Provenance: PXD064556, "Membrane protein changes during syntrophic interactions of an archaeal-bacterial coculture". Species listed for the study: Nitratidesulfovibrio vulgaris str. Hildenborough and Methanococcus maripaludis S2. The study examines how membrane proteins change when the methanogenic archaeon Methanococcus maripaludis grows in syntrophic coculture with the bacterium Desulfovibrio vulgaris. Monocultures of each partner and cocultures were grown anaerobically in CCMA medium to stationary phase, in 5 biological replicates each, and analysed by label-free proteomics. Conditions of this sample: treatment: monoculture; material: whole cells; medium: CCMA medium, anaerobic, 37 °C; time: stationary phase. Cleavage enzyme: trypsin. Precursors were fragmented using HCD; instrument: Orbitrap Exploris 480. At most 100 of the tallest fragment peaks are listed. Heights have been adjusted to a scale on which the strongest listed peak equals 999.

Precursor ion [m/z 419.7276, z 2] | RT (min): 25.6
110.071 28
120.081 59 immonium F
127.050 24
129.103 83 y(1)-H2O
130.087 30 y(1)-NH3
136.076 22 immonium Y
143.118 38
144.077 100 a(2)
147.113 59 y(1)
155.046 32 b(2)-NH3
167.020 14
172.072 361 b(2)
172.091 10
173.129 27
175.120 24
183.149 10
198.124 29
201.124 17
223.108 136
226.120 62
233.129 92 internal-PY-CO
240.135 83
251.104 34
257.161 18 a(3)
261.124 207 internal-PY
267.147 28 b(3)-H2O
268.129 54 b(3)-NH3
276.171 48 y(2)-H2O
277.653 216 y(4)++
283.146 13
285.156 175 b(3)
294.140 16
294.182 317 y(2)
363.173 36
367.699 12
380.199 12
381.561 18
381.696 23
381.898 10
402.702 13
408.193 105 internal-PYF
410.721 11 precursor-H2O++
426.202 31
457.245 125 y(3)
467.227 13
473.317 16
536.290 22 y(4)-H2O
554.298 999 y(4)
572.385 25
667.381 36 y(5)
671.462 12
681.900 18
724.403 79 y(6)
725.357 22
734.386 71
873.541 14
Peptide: NGIPYFK
Chance of being right: 99%
Also possible: none
Modifications: none
Theoretical neutral mass: 837.4385 Da
Mass error: +2.6 ppm
Share of listed intensity explained: 78%
Protein's organism: Methanococcus maripaludis